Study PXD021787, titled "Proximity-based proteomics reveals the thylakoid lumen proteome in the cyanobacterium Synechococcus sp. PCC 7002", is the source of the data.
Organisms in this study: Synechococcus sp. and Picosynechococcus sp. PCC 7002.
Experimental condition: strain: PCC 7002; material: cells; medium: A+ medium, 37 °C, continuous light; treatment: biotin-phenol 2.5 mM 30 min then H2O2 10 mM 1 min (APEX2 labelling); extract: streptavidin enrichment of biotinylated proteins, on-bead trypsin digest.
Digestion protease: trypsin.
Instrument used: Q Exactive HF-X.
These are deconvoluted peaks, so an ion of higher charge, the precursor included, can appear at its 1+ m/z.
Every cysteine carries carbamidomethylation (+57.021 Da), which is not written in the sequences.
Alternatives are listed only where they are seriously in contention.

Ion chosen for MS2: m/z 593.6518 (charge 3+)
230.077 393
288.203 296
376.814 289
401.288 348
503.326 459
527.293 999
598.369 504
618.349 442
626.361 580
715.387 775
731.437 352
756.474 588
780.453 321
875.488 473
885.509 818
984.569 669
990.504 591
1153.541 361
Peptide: RGDVVVYDGSLDSLKR (90%)
Mods: none
Chemical formula: C76H127N23O26
Matched intensity: 42%
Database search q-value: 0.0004
Source protein: Translation initiation factor IF-2 (infB, B1XI09)
Precursor neutral mass: 1777.934 Da
Order not fixed by the main ion series: R1-V5, G9-S10, S13-R16
Annotation: 503.326 y4, 618.349 y5 +D, 731.437 y6 +L, 875.488 y8 +GS, 990.504 y9 +D, 527.293 b5, 626.361 b6 +V